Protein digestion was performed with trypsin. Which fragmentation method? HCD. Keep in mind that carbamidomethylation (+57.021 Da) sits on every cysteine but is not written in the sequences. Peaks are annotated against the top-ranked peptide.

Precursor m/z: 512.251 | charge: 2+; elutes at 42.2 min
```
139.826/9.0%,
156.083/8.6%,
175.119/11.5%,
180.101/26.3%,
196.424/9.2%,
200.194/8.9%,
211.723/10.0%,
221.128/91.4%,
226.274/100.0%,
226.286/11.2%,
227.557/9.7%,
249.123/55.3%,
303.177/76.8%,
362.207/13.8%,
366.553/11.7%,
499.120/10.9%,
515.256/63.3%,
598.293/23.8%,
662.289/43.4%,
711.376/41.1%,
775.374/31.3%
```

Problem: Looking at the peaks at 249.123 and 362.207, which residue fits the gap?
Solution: Here the gap is 113.084, a match for leucine or isoleucine (L/I) with its residue mass of 113.084.

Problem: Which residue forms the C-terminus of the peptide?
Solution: Arginine, written R.

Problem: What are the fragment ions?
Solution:
* 175.119 = y_1
* 221.128 = a_2
* 249.123 = b_2
* 303.177 = y_2
* 362.207 = b_3
* 515.256 = y_4
* 598.293 = y_5-CH4SO
* 662.289 = y_5
* 711.376 = y_6-CH4SO
* 775.374 = y_6

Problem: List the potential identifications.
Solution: TFIM(+15.99)PDQR
Match confidence: 99%
Other possibilities: none

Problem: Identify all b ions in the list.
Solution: b2 and b3.